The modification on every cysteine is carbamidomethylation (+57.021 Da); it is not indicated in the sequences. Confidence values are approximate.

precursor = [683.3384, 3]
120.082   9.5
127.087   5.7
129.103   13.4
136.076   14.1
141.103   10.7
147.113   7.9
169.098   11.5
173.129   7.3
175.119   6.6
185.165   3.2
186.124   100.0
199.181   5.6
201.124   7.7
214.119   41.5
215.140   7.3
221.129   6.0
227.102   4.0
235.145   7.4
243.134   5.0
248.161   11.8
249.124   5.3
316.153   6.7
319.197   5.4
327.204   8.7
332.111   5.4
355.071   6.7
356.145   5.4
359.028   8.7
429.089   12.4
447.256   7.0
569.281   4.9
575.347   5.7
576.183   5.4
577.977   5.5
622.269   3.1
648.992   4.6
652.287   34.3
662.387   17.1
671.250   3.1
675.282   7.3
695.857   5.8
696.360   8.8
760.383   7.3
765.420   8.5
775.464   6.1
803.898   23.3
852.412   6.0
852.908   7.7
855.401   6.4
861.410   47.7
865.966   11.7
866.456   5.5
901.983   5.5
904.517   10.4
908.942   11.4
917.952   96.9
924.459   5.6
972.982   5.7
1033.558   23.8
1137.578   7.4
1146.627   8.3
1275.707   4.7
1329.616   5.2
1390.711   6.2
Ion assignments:
447.256	y4
575.347	y5
662.387	y6
775.464	y7
904.517	y8
1033.558	y9
1146.627	y10
1390.711	y12
695.857	y12 2+
760.383	y13 2+
803.898	y14 2+
861.410	y15 2+
917.952	y16 2+
214.119	b2
327.204	b3
852.412	y15-H2O 2+
852.908	y15-NH3 2+
908.942	y16-H2O 2+
186.124	a2
173.129	int(LS-CO)
201.124	int(LS)
316.153	int(LDS)
332.111	int(DSE)
696.360	y12 2+ isotope
Sequence: NVLDSEDEIEELSKTVVQ(deam)
Assignment confidence: 99%
Modifications: deamidation on Q18; Elemental formula: C86H142N20O37; Observed mass: 2046.993 Da

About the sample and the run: Species of origin: Homo sapiens. Tandem mass spectra were obtained by HCD.